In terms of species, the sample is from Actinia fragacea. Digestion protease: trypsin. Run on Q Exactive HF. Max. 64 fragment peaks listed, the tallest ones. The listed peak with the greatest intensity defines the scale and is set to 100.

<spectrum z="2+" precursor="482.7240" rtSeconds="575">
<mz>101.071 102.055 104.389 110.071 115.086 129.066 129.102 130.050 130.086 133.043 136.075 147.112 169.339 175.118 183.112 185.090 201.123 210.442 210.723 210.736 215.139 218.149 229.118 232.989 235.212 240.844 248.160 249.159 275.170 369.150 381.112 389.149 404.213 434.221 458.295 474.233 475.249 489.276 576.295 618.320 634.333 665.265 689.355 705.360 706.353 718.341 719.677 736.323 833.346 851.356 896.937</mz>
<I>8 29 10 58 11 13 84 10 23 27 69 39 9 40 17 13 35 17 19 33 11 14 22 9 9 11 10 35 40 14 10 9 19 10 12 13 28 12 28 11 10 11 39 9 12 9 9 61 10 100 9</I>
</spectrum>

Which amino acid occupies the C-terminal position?
Lysine, i.e. K.

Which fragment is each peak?
147.112 (y1), 218.149 (y2), 275.170 (y3), 404.213 (y4), 475.249 (y5), 576.295 (y6), 736.323 (y7), 851.356 (y8), 229.118 (b2), 389.149 (b3), 129.102 (y1-18), 130.086 (y1-17), 833.346 (y8-18), 201.123 (a2), 102.055 (imm. E), 133.043 (imm. C(cam))

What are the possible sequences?
IDC(+57.02)TAEGAK
Posterior probability: 99%

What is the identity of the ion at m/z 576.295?
That's y6 at m/z 576.295, in other words the last 6 residues (TAEGAK), charge 1+.